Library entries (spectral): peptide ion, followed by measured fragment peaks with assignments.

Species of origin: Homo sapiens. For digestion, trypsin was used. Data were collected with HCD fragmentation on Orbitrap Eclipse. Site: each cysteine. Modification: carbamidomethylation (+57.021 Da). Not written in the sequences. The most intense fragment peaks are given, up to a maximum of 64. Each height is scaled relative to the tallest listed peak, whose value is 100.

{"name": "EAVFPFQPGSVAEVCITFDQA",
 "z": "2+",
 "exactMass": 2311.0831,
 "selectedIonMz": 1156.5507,
 "mz": [120.080, 136.076, 138.055, 173.093, 181.579, 181.600, 200.102, 201.086, 204.086, 215.140, 217.134, 218.114, 221.128, 242.115, 244.093, 245.129, 246.128, 262.152, 276.133, 294.182, 300.155, 333.142, 357.161, 366.140, 373.188, 447.224, 480.205, 520.250, 541.261, 573.258, 581.261, 582.255, 592.661, 640.334, 691.340, 694.351, 709.045, 819.404, 854.373, 913.447, 981.975, 1084.537, 1148.027, 1148.557, 1153.061, 1153.521, 1154.546, 1159.582, 1230.592, 1324.317, 1359.656, 1360.676, 1381.951, 1458.722, 1493.692, 1494.702, 1495.687, 1619.735, 1627.897, 1628.906, 1731.840, 1865.856, 1980.926, 1993.839],
 "y": [60, 18, 37, 12, 100, 82, 26, 60, 21, 12, 24, 20, 31, 16, 16, 31, 27, 13, 12, 15, 43, 38, 13, 19, 62, 51, 14, 16, 25, 12, 44, 18, 12, 16, 13, 18, 35, 100, 70, 17, 19, 15, 27, 31, 18, 24, 19, 30, 18, 14, 25, 17, 20, 60, 64, 65, 24, 14, 27, 30, 27, 27, 14, 15],
 "ann": ["imm F", "", "", "a2", "", "", "y2-18", "b2", "", "internal IT", "internal FP-28", "y2", "", "internal PGS", "internal DQ", "internal FP", "", "", "internal FQ", "", "b3", "y3", "", "", "internal PFQ", "b4", "y4", "", "internal PGSVAE", "", "y5", "", "", "", "b6", "", "", "b7", "y7", "", "", "", "parent-17^2", "", "", "y10", "", "b11", "", "", "b13", "", "", "b14", "y14", "y14 iso1", "", "", "", "", "b16", "y17", "", ""]}
Assignment confidence: 98%

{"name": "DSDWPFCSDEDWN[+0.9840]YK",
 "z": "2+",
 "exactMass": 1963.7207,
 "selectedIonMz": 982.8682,
 "mz": [109.260, 109.267, 110.071, 118.770, 120.080, 127.086, 129.102, 130.064, 132.081, 133.043, 136.075, 138.054, 147.112, 154.228, 155.081, 159.091, 171.076, 175.120, 181.582, 181.602, 185.055, 199.070, 203.066, 217.133, 226.119, 228.302, 245.130, 295.140, 300.082, 302.112, 310.176, 318.093, 327.166, 398.202, 425.202, 429.208, 476.179, 484.738, 504.176, 611.283, 710.869, 731.276, 731.784, 800.901, 892.379, 952.456, 971.464, 978.505, 1108.557, 1152.396, 1153.376, 1163.586, 1217.443, 1461.562, 1491.221, 1540.537],
 "y": [8, 6, 8, 4, 23, 5, 10, 5, 7, 7, 15, 6, 15, 5, 7, 100, 6, 8, 74, 20, 19, 7, 8, 18, 8, 6, 9, 5, 20, 10, 36, 15, 9, 9, 20, 7, 13, 9, 15, 13, 9, 8, 10, 8, 7, 9, 9, 8, 7, 16, 10, 11, 11, 46, 10, 8],
 "ann": ["", "", "", "", "imm F", "", "y1-18", "", "", "imm C(cam)", "imm Y", "", "y1", "", "", "imm W", "", "", "", "", "b2-18", "", "b2", "internal PF-28", "", "", "internal PF", "", "b3-18", "internal DW", "y2", "b3", "", "", "y3", "", "a4", "", "b4", "y4", "", "", "", "", "", "", "", "", "", "", "", "", "y9", "y11", "", "b12"]}
Assignment confidence: 99%